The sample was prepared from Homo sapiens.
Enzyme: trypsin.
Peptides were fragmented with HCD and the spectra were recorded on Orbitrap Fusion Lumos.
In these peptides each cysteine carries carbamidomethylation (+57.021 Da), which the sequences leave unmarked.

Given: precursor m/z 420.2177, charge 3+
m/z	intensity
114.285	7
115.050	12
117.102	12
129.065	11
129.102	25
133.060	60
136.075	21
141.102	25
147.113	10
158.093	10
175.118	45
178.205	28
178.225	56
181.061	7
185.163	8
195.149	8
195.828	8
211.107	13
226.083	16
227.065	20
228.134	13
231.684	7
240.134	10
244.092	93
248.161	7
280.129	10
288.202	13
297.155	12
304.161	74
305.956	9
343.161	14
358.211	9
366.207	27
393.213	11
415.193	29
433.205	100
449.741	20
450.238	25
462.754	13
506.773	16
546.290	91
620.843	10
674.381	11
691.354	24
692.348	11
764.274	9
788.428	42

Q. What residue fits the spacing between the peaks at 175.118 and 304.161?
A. The gap equals 129.043 and corresponds to glutamate (E), which has a residue mass of 129.043.

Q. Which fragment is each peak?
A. {"175.118": "y1", "304.161": "y2", "433.205": "y3", "546.290": "y4", "788.428": "y5", "244.092": "b2", "343.161": "b3", "158.093": "y1-NH3", "415.193": "y3-H2O", "449.741": "y6-H2O^2", "450.238": "y6-NH3^2", "226.083": "b2-H2O", "227.065": "b2-NH3", "228.134": "internal QV"}

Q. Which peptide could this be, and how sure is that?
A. DQVQK[GG]LEER
Conf.: almost certain

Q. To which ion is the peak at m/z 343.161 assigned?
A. m/z: 343.161 | Ion: b3 | Description: the first 3 residues (DQV), charge 1+

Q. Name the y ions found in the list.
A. y1, y2, y3, y4 and y5.

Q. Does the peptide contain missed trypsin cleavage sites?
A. No.

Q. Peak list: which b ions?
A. b2 and b3.